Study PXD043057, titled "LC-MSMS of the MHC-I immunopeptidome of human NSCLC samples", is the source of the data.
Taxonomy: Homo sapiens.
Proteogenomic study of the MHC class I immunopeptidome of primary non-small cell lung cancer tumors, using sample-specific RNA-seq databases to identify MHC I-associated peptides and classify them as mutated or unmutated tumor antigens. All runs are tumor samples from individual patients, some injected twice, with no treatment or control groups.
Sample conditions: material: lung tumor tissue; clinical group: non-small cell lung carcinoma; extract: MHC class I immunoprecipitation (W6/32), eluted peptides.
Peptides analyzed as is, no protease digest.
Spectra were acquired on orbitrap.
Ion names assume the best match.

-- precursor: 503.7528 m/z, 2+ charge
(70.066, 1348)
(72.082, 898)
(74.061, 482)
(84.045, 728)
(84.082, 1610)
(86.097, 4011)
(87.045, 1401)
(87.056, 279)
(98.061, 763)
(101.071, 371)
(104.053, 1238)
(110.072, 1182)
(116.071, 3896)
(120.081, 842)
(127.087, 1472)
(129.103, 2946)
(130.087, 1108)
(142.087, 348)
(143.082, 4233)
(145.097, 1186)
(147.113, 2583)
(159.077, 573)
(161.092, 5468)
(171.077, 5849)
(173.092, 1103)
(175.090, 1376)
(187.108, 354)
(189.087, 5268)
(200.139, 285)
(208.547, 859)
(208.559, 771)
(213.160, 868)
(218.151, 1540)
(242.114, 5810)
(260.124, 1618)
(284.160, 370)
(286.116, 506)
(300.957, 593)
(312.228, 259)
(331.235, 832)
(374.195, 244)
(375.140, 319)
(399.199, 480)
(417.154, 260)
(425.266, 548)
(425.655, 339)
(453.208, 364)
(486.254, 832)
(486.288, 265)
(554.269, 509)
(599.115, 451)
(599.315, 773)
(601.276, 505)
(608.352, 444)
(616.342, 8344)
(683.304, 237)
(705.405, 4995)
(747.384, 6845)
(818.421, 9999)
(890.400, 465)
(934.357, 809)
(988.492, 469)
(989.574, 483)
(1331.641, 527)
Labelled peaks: 147.113: y1 +K, 218.151: y2 +A, 331.235: y3 +L, 616.342: y6 +NGN, 747.384: y7 +M, 374.195: y7^2, 818.421: y8 +A, 189.087: b2 +ST, 260.124: b3 +A, 129.103: y1-H2O, 130.087: y1-NH3, 200.139: y2-H2O, 599.315: y6-NH3, 171.077: b2-H2O, 242.114: b3-H2O, 161.092: a2, 145.097: int. TA-CO, 173.092: int. TA, 286.116: int. NGN, 399.199: int. NGNL, 417.154: int. MNGN, 74.061: T immonium, 84.082: K-NH3 immonium, 86.097: L/I immonium, 87.056: N immonium, 104.053: M immonium
Candidate: STAMNGNLAK, 99%
Molecular formula: C40H71N13O15S
Explained intensity: 66%
Bond coverage: 6 of 9
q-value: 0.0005
Protein: APC membrane recruitment protein 1 (AMER1, Q5JTC6)
Position in protein: 1126-1135
Protein's organism: Homo sapiens
Measured neutral mass: 1005.491 Da
Residues the ladder does not order: S1-T2, N5-N7